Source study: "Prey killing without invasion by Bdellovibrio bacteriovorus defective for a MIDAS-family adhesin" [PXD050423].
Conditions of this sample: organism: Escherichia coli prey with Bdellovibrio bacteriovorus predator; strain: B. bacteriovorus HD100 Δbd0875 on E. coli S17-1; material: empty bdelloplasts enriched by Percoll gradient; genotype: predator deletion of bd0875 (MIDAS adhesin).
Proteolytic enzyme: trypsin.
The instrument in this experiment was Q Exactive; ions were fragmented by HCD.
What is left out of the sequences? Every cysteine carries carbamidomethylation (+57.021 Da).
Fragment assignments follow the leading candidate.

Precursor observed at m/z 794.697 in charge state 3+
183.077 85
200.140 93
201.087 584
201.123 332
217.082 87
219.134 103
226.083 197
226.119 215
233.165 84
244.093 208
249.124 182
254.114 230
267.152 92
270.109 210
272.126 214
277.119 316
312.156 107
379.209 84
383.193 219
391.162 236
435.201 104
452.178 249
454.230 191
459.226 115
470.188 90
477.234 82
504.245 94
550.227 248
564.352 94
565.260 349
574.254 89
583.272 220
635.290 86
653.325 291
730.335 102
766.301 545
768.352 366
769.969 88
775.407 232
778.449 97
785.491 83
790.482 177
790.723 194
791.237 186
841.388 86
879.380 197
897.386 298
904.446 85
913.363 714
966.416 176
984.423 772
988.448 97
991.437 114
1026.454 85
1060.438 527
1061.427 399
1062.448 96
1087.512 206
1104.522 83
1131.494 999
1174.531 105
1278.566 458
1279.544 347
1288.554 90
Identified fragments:
* 219.13 = y2
* 653.33 = y5
* 768.35 = y6
* 897.39 = y7
* 984.42 = y8
* 1131.49 = y9
* 1278.57 = y10
* 201.09 = b2
* 272.13 = b3
* 991.44 = b9
* 1104.52 = b10
* 201.12 = y2-18
* 879.38 = y7-18
* 966.42 = y8-18
* 183.08 = b2-18
* 254.11 = b3-18
* 470.19 = b5-18
* 583.27 = b6-18
* 730.34 = b7-18
* 217.08 = internal ES
* 226.08 = internal EN-18
* 244.09 = internal EN
* 249.12 = internal FE-28
* 277.12 = internal FE
* 391.16 = internal FEN
* 435.20 = internal DRY
* 477.23 = internal ESLF
* 504.25 = internal LFEN
* 550.23 = internal DRYD
Best match: EAAESLFENLFFSEDRYDLS
Probability: 99%
Other candidates: none in contention
Modifications: none; Monoisotopic mass: 2381.0699 Da; Matched intensity: 53%; Precursor neutral mass: 2381.069 Da; Peptide ends: one end was not made by the enzyme; Residues the ladder does not order: E1-A2, E4-N9, R16-D18, L19-S20